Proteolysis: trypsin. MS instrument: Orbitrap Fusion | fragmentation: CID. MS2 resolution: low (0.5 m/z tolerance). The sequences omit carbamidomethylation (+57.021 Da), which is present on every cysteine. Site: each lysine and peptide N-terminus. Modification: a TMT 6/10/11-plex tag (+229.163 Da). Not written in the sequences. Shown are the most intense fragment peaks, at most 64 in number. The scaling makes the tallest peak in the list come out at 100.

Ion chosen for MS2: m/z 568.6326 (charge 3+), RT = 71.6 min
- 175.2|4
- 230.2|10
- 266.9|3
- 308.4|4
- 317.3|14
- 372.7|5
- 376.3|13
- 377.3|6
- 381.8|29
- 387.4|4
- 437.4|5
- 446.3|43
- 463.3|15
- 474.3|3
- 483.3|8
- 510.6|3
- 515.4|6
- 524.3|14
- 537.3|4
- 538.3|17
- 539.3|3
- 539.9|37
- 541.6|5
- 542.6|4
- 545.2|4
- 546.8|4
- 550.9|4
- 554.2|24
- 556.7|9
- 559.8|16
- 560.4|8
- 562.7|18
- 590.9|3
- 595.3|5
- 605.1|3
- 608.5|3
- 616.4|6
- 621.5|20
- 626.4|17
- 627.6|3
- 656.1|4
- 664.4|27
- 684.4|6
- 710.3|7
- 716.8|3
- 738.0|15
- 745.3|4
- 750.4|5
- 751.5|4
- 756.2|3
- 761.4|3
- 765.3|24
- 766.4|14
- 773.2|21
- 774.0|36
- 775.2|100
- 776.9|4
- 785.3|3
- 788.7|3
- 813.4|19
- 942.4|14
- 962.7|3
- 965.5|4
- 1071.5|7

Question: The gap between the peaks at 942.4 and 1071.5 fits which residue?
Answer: The gap amounts to 129.1; the matching residue is glutamate (E) at residue mass 129.0.

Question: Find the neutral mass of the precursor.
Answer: 1702.876 Da [(m/z − 1.00728) × 3].

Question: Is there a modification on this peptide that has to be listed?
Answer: None.

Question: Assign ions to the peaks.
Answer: y1 = 175.2 | y3 2+ = 317.3 | y4 2+ = 381.8 | y5 2+ = 446.3 | y7 2+ = 590.9 | y8 2+ = 664.4 | b2 = 524.3 | b3 = 684.4 | b4 = 813.4 | b5 = 942.4 | b6 = 1071.5 | b8 2+ = 765.3 | y2-NH3 = 515.4 | y3-NH3 = 616.4 | prec-H2O 3+ = 562.7

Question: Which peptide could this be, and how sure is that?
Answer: FFCEEETKR, probability 99%

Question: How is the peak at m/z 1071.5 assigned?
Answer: At m/z 1071.5 the ion is b6, which denotes the first 6 residues (FFCEEE), charge 1+.

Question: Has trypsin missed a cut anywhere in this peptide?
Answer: Number missed: 1, directly after K8.

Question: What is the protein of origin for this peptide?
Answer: Microtubule-associated protein (PAPYR_2666, A0ABQ8UT06), residues 258 to 266.